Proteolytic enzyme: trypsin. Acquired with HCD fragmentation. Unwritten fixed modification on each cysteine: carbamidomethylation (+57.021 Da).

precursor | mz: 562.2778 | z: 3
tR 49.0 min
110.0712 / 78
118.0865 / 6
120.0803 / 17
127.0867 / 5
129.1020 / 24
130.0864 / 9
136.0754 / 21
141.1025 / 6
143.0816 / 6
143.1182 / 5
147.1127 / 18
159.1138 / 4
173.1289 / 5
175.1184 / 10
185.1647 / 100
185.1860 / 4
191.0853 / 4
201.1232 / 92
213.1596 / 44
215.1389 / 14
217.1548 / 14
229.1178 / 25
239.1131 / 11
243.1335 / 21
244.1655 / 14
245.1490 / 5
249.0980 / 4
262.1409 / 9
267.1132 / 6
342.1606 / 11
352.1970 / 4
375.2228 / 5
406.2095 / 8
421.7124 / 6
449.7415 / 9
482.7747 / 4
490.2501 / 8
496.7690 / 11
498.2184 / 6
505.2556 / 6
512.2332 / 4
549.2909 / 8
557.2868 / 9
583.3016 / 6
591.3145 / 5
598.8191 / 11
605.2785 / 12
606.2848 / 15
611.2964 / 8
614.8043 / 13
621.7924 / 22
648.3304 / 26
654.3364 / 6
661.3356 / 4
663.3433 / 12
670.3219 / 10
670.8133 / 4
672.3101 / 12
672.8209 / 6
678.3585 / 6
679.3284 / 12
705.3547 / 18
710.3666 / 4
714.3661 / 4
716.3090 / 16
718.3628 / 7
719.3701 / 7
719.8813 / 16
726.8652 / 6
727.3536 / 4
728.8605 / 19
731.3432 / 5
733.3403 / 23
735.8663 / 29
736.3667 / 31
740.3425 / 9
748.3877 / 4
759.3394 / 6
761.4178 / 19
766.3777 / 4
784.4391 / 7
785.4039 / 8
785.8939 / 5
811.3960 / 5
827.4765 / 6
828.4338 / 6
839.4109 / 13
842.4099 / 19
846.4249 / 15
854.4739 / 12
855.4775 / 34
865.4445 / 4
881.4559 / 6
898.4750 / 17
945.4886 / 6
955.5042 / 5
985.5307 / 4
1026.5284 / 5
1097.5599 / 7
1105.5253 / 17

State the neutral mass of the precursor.
M = (m/z − 1.00728) × 3 = 1683.812 Da.

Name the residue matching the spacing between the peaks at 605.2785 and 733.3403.
A gap of 128.0618 fits glutamine (Q), residue mass 128.0586.

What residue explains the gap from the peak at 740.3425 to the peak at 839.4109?
The step is 99.0684; valine (V) has residue mass 99.0684 and matches it.

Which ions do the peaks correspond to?
y1	147.1127
y2	262.1409
y3	375.2228
y4	490.2501
y5	605.2785
y6	733.3403
y7	846.4249
y8	945.4886
y9	1105.5253
y10++	621.7924
y11++	672.3101
y12++	728.8605
y13++	785.4039
b2	229.1178
b6	740.3425
b7	839.4109
y1-H2O	129.1020
y1-NH3	130.0864
y6-NH3	716.3090
a2	201.1232
internal LTH	352.1970
internal LTHC	512.2332
immonium H	110.0712

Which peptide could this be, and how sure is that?
DLLTHCVIQDDLDK [very high, 99%]

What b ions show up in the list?
b2, b6 and b7.

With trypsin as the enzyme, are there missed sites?
No missed sites.

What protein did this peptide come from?
Acyl-coenzyme A thioesterase 11 (Acot11, Q8VHQ9, Mus musculus), residues 195 to 208.